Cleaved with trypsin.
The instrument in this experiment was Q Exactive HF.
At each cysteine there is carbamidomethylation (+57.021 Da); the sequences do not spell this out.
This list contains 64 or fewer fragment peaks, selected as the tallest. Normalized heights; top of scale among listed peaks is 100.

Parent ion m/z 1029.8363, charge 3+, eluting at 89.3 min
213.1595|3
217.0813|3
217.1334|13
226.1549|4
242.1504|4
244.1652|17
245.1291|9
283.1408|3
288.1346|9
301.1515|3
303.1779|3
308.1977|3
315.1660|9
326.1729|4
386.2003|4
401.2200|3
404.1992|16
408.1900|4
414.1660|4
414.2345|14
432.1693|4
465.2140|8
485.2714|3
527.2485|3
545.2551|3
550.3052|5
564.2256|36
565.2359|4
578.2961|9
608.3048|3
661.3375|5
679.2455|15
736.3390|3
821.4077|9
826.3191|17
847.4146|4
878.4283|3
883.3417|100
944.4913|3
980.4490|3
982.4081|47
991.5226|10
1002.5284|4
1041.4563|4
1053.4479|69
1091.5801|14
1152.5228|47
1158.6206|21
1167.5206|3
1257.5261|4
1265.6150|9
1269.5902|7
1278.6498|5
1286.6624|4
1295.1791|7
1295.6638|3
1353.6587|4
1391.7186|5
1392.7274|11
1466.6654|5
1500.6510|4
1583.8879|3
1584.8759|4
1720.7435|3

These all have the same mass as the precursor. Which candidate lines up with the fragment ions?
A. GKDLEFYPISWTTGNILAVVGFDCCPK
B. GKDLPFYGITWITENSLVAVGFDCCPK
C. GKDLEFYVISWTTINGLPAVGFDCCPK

Answer: B
Match counts for b and y ions: 11 for A, 18 for B and 10 for C.

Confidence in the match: confident, 99%
Peak identities:
ion	m/z
y2	244.1652
y3	404.1992
y4	564.2256
y5	679.2455
y6	826.3191
y7	883.3417
y8	982.4081
y9	1053.4479
y10	1152.5228
y11	1265.6150
y13	1466.6654
b3	301.1515
b4	414.2345
b7	821.4077
b8	878.4283
b9	991.5226
b11	1278.6498
b12	1391.7186
y2-H2O	226.1549
b3-H2O	283.1408
LV internal	213.1595
PF-CO internal	217.1334
PF internal	245.1291
TW internal	288.1346
NSL internal	315.1660
DLP internal	326.1729
ITW internal	401.2200
PFY internal	408.1900
TENS internal	432.1693
PFYG internal	465.2140
PFYGI internal	578.2961